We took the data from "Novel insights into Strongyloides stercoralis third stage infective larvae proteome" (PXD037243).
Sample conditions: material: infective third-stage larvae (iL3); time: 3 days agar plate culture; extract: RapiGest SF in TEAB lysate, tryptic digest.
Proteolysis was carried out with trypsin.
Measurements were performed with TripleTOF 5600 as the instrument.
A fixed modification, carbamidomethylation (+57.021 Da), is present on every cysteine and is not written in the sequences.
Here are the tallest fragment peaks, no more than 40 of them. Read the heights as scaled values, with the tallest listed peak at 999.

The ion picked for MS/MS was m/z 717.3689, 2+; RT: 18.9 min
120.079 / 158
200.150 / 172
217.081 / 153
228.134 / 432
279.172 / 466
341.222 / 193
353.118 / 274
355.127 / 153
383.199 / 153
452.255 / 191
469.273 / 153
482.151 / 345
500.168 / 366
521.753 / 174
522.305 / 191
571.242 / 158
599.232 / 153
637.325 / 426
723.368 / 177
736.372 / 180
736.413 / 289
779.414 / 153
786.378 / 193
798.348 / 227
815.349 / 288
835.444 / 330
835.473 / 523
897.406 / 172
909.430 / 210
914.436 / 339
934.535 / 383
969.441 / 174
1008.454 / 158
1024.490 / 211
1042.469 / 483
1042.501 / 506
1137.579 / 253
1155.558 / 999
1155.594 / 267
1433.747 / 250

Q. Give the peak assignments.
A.
279.172,y(2)
228.134,b(2)
341.222,b(3)
469.273,b(4)
914.436,b(8)
1042.469,b(9)
1155.558,b(10)
452.255,b(4)-NH3
897.406,b(8)-NH3
1024.490,b(9)-H2O
120.079,F immonium

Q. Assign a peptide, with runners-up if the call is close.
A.
- NILQSNDEQLLF [almost certain]